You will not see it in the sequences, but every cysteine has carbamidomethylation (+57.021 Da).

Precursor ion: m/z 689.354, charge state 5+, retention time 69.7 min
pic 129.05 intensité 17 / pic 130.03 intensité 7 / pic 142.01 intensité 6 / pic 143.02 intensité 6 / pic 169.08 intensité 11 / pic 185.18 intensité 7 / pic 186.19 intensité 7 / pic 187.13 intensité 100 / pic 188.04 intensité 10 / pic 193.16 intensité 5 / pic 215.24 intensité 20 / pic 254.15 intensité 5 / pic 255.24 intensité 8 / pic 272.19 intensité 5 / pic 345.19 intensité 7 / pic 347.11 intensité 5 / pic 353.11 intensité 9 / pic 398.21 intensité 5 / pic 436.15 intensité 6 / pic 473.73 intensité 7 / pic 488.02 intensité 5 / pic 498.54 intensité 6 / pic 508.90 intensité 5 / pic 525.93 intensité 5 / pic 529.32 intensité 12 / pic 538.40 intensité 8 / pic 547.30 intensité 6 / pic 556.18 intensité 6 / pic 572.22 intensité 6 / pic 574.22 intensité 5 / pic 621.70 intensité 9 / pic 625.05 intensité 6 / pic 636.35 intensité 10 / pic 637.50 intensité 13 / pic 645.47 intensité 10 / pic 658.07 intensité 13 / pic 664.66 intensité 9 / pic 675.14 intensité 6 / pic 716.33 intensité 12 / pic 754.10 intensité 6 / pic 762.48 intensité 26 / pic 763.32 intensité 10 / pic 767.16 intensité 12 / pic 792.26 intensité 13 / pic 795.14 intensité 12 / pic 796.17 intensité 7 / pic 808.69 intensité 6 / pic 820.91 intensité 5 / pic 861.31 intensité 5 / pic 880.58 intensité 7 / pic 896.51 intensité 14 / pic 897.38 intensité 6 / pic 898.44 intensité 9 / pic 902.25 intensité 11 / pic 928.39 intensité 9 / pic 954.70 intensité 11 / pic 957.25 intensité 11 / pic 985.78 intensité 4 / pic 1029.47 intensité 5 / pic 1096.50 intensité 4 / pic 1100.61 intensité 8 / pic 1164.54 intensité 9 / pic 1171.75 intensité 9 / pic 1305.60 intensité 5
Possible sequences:
1) TLTTLREDETM(+15.99)LVQSGKPVGVFQTHEWAPR (strong)
PTMs: oxidation on M11
Chemical formula: C151H240N42O48S
Monoisotopic mass: 3441.7351 Da
Matched intensity: 37%
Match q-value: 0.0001
Protein match: Urocanate hydratase (hutU, A0QRN3)
Precursor neutral mass: 3441.734 Da
Order not fixed by the main ion series: T1-L2, T3-Q14, S15-K17, P18-V19, G20-V21, F22-Q23, H25-E26, W27-A28, P29-R30
Marked peaks:
pic 129.05 intensité 17 "unknown" / pic 130.03 intensité 7 "unknown" / pic 142.01 intensité 6 "unknown" / pic 143.02 intensité 6 "unknown" / pic 169.08 intensité 11 "unknown" / pic 185.18 intensité 7 "unknown" / pic 186.19 intensité 7 "unknown" / pic 187.13 intensité 100 "a2" / pic 188.04 intensité 10 "unknown" / pic 193.16 intensité 5 "unknown" / pic 215.24 intensité 20 "b2" / pic 254.15 intensité 5 "y2-18" / pic 255.24 intensité 8 "y2-17" / pic 272.19 intensité 5 "y2" / pic 345.19 intensité 7 "unknown" / pic 347.11 intensité 5 "unknown" / pic 353.11 intensité 9 "unknown" / pic 398.21 intensité 5 "y6^2" / pic 436.15 intensité 6 "unknown" / pic 473.73 intensité 7 "unknown" / pic 488.02 intensité 5 "unknown" / pic 498.54 intensité 6 "unknown" / pic 508.90 intensité 5 "unknown" / pic 525.93 intensité 5 "unknown" / pic 529.32 intensité 12 "y4" / pic 538.40 intensité 8 "unknown" / pic 547.30 intensité 6 "unknown" / pic 556.18 intensité 6 "unknown" / pic 572.22 intensité 6 "unknown" / pic 574.22 intensité 5 "unknown" / pic 621.70 intensité 9 "unknown" / pic 625.05 intensité 6 "unknown" / pic 636.35 intensité 10 "unknown" / pic 637.50 intensité 13 "unknown" / pic 645.47 intensité 10 "unknown" / pic 658.07 intensité 13 "unknown" / pic 664.66 intensité 9 "y11^2" / pic 675.14 intensité 6 "unknown" / pic 716.33 intensité 12 "unknown" / pic 754.10 intensité 6 "unknown" / pic 762.48 intensité 26 "y13^2" / pic 763.32 intensité 10 "unknown" / pic 767.16 intensité 12 "unknown" / pic 792.26 intensité 13 "unknown" / pic 795.14 intensité 12 "unknown" / pic 796.17 intensité 7 "unknown" / pic 808.69 intensité 6 "unknown" / pic 820.91 intensité 5 "unknown" / pic 861.31 intensité 5 "unknown" / pic 880.58 intensité 7 "unknown" / pic 896.51 intensité 14 "y7" / pic 897.38 intensité 6 "y7 13C" / pic 898.44 intensité 9 "y16^2" / pic 902.25 intensité 11 "unknown" / pic 928.39 intensité 9 "unknown" / pic 954.70 intensité 11 "unknown" / pic 957.25 intensité 11 "unknown" / pic 985.78 intensité 4 "unknown" / pic 1029.47 intensité 5 "unknown" / pic 1096.50 intensité 4 "unknown" / pic 1100.61 intensité 8 "unknown" / pic 1164.54 intensité 9 "unknown" / pic 1171.75 intensité 9 "y9" / pic 1305.60 intensité 5 "unknown"

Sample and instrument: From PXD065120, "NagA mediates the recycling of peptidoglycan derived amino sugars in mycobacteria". The sample was prepared from Mycolicibacterium smegmatis. Conditions of this sample: material: whole cells; medium: Middlebrook 7H9; time: mid-exponential phase (OD600 0.8); genotype: nagA deletion mutant. Digestion: trypsin. Instrument | Orbitrap Fusion. The fragment scans are low resolution (about ±0.5 m/z).